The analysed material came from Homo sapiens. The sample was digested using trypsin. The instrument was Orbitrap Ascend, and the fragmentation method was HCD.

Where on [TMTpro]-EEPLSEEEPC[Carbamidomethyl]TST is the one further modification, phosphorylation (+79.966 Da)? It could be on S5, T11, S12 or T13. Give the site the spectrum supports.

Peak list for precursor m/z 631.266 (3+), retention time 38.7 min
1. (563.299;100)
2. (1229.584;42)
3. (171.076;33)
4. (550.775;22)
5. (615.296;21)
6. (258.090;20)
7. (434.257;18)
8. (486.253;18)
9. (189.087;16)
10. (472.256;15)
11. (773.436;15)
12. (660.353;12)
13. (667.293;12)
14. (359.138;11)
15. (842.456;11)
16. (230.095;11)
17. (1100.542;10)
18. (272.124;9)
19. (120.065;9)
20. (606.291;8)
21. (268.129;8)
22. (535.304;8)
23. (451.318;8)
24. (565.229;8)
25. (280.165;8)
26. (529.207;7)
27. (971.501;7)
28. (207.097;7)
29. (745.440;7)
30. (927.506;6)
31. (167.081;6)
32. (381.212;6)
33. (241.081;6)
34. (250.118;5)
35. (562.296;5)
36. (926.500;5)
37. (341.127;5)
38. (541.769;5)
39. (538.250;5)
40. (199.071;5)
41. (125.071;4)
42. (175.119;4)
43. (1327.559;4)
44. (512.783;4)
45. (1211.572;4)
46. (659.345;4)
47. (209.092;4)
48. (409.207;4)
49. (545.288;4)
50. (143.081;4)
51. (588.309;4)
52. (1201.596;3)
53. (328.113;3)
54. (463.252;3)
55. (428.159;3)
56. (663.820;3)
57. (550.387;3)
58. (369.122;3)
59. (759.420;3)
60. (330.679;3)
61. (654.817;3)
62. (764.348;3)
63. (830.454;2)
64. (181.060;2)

Modified at S5: [TMTpro]-EEPLS[Phospho]EEEPC[Carbamidomethyl]TST. Ion(s) y5 at 565.229 and b8 at 1327.559: match for S5, no match for T11. The fragment evidence, y2 at 207.097, y5 at 565.229 and b8 at 1327.559, agrees with S5 but not with S12. y1 at 120.065, y2 at 207.097 and y5 at 565.229: consistent with S5, not with T13.

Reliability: very strong
Labelled peaks: [(120.065, "y1"), (189.087, "y2-H2O"), (207.097, "y2"), (230.095, "PC[Carbamidomethyl]-CO internal"), (258.090, "PC[Carbamidomethyl] internal"), (341.127, "PC[Carbamidomethyl]T-H2O internal"), (359.138, "PC[Carbamidomethyl]T internal"), (434.257, "b1"), (535.304, "a2"), (545.288, "b2-H2O"), (563.299, "b2"), (565.229, "y5"), (660.353, "b3"), (745.440, "a4"), (773.436, "b4"), (842.456, "b5-H3PO4"), (971.501, "b6-H3PO4"), (1100.542, "b7-H3PO4"), (1229.584, "b8-H3PO4"), (1327.559, "b8")]